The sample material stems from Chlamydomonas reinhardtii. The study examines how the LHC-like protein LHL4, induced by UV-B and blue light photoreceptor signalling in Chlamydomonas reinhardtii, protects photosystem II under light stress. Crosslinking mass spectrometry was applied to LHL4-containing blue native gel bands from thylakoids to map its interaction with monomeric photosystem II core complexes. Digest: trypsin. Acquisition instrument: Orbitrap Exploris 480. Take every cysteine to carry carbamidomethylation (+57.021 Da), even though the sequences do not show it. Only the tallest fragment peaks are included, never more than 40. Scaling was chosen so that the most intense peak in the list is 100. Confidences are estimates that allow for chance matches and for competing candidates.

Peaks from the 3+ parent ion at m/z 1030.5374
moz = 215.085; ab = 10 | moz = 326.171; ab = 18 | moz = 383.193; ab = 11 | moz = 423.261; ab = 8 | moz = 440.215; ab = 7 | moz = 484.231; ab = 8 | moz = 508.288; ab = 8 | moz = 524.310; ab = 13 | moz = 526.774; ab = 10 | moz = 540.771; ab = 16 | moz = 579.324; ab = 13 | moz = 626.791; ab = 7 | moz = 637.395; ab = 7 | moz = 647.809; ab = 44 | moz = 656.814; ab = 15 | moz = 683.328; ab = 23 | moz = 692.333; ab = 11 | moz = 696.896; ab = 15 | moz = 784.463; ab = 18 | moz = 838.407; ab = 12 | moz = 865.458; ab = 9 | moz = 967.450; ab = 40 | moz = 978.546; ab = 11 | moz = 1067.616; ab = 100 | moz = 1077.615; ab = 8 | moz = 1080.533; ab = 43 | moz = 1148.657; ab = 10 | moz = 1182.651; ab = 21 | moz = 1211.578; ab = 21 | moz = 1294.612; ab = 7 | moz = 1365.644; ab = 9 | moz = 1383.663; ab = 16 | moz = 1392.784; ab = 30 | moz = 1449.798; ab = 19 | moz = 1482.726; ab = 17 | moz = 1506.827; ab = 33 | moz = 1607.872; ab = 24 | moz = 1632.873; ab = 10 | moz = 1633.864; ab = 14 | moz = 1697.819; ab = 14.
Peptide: LGSLHASGDELMTAVTGGPLDPSVFLTYLK
Certainty: confident, 99%
Next best: none
Modifications: none
Elemental formula: C139H221N33O44S
Error: +3.6 ppm
Share of listed intensity explained: 87%
Source protein: Carboxypeptidase (CHLRE_17g734900v5, A0A2K3CRC1)
Precursor neutral mass: 3088.590 Da
Matched peaks:
| m/z | ion |
|---|---|
| 326.171 | internal-PLD |
| 383.193 | internal-GPLD |
| 423.261 | y3 |
| 484.231 | b10++ |
| 508.288 | b5 |
| 524.310 | y4 |
| 540.771 | b11++ |
| 579.324 | b6 |
| 637.395 | y5 |
| 647.809 | b13-H2O++ |
| 656.814 | b13++ |
| 683.328 | b14-H2O++ |
| 692.333 | b14++ |
| 696.896 | y12++ |
| 784.463 | y6 |
| 838.407 | b9 |
| 967.450 | b10 |
| 1067.616 | y9 |
| 1080.533 | b11 |
| 1182.651 | y10 |
| 1211.578 | b12 |
| 1294.612 | b13-H2O |
| 1365.644 | b14-H2O |
| 1383.663 | b14 |
| 1392.784 | y12 |
| 1449.798 | y13 |
| 1482.726 | b15 |
| 1506.827 | y14 |
| 1607.872 | y15 |
| 1697.819 | b18 |